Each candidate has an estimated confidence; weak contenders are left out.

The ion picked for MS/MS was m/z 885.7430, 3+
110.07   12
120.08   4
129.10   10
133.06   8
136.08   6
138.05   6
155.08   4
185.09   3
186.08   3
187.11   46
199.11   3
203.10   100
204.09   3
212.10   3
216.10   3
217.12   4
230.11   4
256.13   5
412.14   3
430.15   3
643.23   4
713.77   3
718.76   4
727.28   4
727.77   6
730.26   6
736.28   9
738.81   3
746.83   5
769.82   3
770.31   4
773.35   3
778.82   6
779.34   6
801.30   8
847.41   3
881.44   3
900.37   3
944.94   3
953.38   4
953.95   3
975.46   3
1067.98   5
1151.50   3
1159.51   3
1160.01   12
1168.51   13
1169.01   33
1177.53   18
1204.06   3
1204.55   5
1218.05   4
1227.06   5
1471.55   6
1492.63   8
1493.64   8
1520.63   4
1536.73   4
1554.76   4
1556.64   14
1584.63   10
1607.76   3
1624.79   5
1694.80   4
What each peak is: y2 +PS 203.10, b4 430.15, b14 1624.79, b17++ +SHT 975.46, b21++ 1177.53, b22++ +V 1227.06, y2-H2O 185.09, b4-H2O 412.14, b13-NH3 1536.73, b14-NH3 1607.76, b15-NH3 1694.80, b15-H2O++ 847.41, b19-NH3++ 1067.98, b21-H2O++ 1168.51, b21-NH3++ 1169.01, b22-H2O++ 1218.05, Imm-H 110.07, Imm-Y 136.08
Proposed peptide: QGEDQYYLRVTTVASHTSDSDVPS
Confidence: possible, 60%
Observed mass: 2654.207 Da

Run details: Species of origin: Homo sapiens. The sample: material: tumor tissue; clinical group: clear cell renal cell carcinoma; extract: HLA class II peptides (Tü39 and L243 immunoprecipitation). Keep in mind that nobody digested this sample with a protease before measuring it. MS instrument: LTQ Orbitrap | fragmentation: HCD.